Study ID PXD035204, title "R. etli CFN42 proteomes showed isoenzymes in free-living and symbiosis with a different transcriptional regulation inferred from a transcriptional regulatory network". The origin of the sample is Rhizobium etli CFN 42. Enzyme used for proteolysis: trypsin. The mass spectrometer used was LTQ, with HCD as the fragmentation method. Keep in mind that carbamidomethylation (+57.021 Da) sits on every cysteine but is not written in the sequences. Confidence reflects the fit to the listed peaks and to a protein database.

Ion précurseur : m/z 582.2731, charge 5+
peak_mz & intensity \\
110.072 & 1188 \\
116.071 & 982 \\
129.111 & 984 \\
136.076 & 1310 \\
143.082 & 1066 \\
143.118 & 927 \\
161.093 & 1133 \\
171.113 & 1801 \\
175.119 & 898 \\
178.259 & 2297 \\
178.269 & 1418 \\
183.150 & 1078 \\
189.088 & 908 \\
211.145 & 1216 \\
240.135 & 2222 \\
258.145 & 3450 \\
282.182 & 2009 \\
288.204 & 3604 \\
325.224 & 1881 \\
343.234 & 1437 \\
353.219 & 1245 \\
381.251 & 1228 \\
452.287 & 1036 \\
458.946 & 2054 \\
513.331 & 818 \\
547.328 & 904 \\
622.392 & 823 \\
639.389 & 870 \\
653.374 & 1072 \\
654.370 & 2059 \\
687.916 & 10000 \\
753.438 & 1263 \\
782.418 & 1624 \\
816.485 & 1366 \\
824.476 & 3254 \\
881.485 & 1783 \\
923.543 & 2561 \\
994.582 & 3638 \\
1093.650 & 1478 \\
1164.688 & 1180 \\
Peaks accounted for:
- 175.119: y1 +R
- 288.204: y2 +L
- 653.374: y5 +HLD
- 782.418: y6 +E
- 881.485: y7 +V
- 189.088: b2 +ST
- 161.093: a2
- 110.072: H immonium
- 136.076: Y immonium
Possible peptides: {"STQVADGHDMDHYAADAAAVVEHLDLR": "60%", "anything else": "40%"}
Likely interfering peptide: LGSLPLAVAVAVHQTIR [z=3] - b2 171.113, b3 258.145, y5 654.370, y6 753.438, y7 824.476, y8 923.543, y9 994.582, y10 1093.650, y11 1164.688